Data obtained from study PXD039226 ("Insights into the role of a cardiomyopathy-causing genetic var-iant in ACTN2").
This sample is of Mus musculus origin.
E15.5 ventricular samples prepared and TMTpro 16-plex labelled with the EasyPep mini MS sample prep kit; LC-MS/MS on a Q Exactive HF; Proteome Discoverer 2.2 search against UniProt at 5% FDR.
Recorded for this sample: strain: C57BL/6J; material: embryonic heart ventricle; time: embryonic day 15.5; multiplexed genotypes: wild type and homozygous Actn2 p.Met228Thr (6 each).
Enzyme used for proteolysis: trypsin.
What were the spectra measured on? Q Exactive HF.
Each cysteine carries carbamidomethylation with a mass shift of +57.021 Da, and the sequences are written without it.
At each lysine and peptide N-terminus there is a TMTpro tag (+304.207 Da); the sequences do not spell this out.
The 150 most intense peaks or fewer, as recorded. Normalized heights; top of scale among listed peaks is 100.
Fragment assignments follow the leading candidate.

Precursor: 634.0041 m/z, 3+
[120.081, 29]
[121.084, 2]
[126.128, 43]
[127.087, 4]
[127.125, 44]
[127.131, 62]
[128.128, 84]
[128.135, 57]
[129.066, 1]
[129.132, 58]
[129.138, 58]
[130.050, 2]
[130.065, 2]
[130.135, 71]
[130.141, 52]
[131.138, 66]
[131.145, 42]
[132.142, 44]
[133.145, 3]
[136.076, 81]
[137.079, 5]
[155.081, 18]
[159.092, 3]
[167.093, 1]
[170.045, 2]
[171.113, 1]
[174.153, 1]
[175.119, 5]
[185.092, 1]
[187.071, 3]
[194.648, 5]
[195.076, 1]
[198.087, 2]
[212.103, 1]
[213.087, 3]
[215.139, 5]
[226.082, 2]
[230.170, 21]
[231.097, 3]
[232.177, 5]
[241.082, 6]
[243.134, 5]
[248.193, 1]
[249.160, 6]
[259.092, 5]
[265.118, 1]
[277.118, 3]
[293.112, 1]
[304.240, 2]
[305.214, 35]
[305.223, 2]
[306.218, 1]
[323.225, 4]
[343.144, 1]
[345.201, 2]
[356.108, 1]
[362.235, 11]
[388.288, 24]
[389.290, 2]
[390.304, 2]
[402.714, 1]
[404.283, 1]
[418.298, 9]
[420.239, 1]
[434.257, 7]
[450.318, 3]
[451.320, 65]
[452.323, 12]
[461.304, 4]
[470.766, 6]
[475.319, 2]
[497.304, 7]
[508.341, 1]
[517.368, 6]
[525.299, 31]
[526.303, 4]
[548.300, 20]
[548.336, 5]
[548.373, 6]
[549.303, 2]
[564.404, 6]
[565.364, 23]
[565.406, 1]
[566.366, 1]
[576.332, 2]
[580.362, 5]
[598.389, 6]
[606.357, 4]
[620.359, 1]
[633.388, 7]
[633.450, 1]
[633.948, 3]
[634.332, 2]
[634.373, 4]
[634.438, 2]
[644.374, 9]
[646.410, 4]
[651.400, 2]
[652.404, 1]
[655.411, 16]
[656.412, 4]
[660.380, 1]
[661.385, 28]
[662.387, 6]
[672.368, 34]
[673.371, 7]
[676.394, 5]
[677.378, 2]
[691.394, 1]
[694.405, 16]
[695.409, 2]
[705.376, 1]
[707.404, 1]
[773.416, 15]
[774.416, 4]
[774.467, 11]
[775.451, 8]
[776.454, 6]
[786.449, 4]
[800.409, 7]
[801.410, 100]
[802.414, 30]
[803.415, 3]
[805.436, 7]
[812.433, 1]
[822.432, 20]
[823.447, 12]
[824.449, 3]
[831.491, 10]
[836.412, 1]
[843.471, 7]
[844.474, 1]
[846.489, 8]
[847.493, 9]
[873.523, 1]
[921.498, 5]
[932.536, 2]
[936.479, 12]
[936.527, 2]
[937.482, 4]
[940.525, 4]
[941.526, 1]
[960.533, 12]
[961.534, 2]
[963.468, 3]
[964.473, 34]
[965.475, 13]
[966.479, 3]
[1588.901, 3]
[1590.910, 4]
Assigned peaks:
  451.320 y(1) +K
  565.364 y(2) +N
  694.405 y(3) +E
  823.447 y(4) +E
  936.527 y(5) +I
  362.235 b(1) +G
  525.299 b(2) +Y
  672.368 b(3) +F
  801.410 b(4) +E
  964.473 b(5) +Y
  548.336 y(2)-NH3
  676.394 y(3)-H2O
  677.378 y(3)-NH3
  805.436 y(4)-H2O
  497.304 a(2)
  644.374 a(3)
  773.416 a(4)
  936.479 a(5)
  215.139 int(IE-CO)
  231.097 int(EE-CO)
  241.082 int(EE-H2O)
  243.134 int(IE)
  259.092 int(EE)
  265.118 int(EY-CO)
  277.118 int(FE)
  293.112 int(EY)
  120.081 Imm-F
  136.076 Imm-Y
  305.214 tag ion
  126.128 tag reporter
  127.125 tag reporter
  127.131 tag reporter
  128.128 tag reporter
  128.135 tag reporter
  129.132 tag reporter
  129.138 tag reporter
  130.135 tag reporter
  130.141 tag reporter
  131.138 tag reporter
  131.145 tag reporter
  132.142 tag reporter
  133.145 tag reporter
  121.084 Imm-F iso1
  137.079 Imm-Y iso1
  306.218 tag ion iso1
  452.323 y(1) iso1
  526.303 b(2) iso1
  566.366 y(2) iso1
  673.371 b(3) iso1
  695.409 y(3) iso1
  774.416 a(4) iso1
  802.414 b(4) iso1
  803.415 b(4) iso2
  824.449 y(4) iso1
  937.482 a(5) iso1
  965.475 b(5) iso1
  966.479 b(5) iso2
ID: GYFEYIEENK
Confidence: 99%
Modifications: only the fixed ones
Elemental formula: C76[13C]14H132N14[15N]4O26
Calculated monoisotopic mass: 1898.9911 Da
Intensity explained: 75%
Bond coverage: 9 of 9
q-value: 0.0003
Precursor neutral mass: 1898.990 Da